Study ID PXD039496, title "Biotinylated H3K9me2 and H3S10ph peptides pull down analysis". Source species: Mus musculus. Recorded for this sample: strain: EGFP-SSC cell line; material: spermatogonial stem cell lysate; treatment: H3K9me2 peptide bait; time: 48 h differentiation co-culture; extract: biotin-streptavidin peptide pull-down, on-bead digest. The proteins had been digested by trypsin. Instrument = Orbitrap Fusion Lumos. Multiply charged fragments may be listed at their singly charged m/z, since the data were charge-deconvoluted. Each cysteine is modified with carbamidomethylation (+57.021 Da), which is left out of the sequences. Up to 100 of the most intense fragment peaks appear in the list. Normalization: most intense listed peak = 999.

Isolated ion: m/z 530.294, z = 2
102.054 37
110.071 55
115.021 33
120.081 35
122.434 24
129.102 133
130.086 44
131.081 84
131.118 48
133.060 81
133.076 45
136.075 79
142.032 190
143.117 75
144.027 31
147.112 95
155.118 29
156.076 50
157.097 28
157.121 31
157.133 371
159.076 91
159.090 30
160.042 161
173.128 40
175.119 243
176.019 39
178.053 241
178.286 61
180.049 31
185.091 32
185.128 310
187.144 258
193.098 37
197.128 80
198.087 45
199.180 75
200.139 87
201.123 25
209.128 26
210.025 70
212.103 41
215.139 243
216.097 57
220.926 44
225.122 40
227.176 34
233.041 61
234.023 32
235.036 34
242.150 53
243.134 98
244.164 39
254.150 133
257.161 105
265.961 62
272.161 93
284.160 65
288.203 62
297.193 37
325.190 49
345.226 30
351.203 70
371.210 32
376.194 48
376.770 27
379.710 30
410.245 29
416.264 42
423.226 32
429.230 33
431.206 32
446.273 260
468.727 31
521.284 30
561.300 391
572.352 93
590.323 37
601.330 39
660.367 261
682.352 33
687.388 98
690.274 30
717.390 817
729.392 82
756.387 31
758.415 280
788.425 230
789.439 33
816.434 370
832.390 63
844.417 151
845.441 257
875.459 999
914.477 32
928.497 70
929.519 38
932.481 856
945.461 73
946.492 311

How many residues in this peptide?
The peptide has 11 residues.

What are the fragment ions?
y1 = 175.119; y3 = 345.226; y4 = 446.273; y5 = 561.300; y6 = 660.367; y7 = 717.390; y8 = 788.425; y9 = 875.459; y10 = 946.492; b2 = 185.128; b3 = 272.161; y2-NH3 = 257.161; y9-H2O^2 = 429.230; b3-H2O = 254.150; b4-H2O = 325.190; a2 = 157.133; a3 = 244.164; prec-H2O^2 = 521.284; int. GV-CO = 129.102; int. AS-CO = 131.081; int. GV = 157.097; int. AS = 159.076; int. SAG-H2O = 198.087; int. SAG = 216.097

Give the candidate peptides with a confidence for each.
LASAGVDTAVR (very strong)

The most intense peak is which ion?
The identity of the m/z 875.459 peak is y9: the last 9 residues (SAGVDTAVR), charge 1+.

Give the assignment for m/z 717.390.
m/z 717.390 is due to y7, that is, the last 7 residues (GVDTAVR), charge 1+.